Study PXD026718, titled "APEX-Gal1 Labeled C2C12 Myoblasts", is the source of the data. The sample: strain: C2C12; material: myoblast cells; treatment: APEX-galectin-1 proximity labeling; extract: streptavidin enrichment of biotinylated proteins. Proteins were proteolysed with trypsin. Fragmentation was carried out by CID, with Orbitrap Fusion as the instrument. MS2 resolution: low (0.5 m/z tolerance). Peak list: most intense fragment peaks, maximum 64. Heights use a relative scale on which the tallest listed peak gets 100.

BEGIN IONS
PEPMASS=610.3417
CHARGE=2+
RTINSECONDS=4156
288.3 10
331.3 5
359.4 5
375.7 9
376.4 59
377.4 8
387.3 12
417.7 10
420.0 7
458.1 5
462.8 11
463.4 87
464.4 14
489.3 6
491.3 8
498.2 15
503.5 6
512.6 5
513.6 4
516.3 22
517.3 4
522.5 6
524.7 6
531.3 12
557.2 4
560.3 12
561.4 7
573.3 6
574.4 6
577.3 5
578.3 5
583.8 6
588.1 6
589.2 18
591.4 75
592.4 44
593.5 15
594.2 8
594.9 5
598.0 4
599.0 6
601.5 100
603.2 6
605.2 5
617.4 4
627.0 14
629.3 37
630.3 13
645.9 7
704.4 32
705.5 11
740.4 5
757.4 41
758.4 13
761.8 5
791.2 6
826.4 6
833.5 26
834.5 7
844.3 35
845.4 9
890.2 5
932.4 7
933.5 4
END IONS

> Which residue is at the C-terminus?
That is lysine (K).

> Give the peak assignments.
601.5 precursor-H2O++; 463.4 y2; 591.4 y3; 376.4 y1; 757.4 b7; 629.3 b6; 844.3 b8; 704.4 y4; 833.5 y5; 516.3 b5; 498.2 b5-H2O; 464.4 y2 isotope; 758.4 b7 isotope; 630.3 b6 isotope; 387.3 b4; 531.3 y7++; 705.5 y4 isotope; 288.3 b3; 417.7 y5++; 845.4 b8 isotope; 377.4 y1 isotope; 834.5 y5 isotope; 574.4 y3-NH3; 573.3 y3-H2O; 826.4 b8-H2O; 740.4 b7-NH3; 517.3 b5 isotope

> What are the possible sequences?
SAEVELQSK[+229.1629] - high